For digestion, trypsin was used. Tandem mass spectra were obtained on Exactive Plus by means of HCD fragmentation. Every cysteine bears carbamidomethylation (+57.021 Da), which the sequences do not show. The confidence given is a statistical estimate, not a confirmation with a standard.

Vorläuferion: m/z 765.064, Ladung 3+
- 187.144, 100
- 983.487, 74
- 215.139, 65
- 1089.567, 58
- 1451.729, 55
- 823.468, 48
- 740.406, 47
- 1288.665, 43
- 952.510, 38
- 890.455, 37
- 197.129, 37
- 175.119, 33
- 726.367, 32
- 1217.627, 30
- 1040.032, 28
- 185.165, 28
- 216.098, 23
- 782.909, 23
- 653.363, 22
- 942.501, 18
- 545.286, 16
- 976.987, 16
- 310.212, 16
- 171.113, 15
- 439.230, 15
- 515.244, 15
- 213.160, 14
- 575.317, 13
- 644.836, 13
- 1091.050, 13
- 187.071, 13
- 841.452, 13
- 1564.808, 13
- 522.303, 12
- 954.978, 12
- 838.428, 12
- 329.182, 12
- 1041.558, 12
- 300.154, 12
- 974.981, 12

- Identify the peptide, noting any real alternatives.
  1) ITIGESQIYAQHEGLTLYTR (prob. 0.99)

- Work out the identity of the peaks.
  171.11 internal IG | 175.12 y1 | 187.07 internal GE | 187.14 a2 | 197.13 b2-H2O | 215.14 b2 | 216.10 internal SQ | 300.15 internal IGE | 310.21 b3-H2O | 329.18 internal SQI | 439.23 y3 | 545.29 y9^2+ | 644.84 y11^2+ | 653.36 y5 | 726.37 y12^2+ | 782.91 y13^2+ | 823.47 y7 | 838.43 y14-NH3^2+ | 890.46 y15^2+ | 952.51 y8 | 954.98 y16^2+ | 974.98 y17-NH3^2+ | 983.49 y17^2+ | 1040.03 y18^2+ | 1089.57 y9 | 1217.63 y10 | 1288.67 y11 | 1451.73 y12 | 1564.81 y13

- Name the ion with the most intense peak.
  mz=187.144; ion=a2; description=the first 2 residues (IT), charge 1+, minus CO

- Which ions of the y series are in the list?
  y1, y3, y5, y7, y8, y9, y10, y11, y12, y13, y15, y16, y17 and y18.

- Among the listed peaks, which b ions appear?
  b2.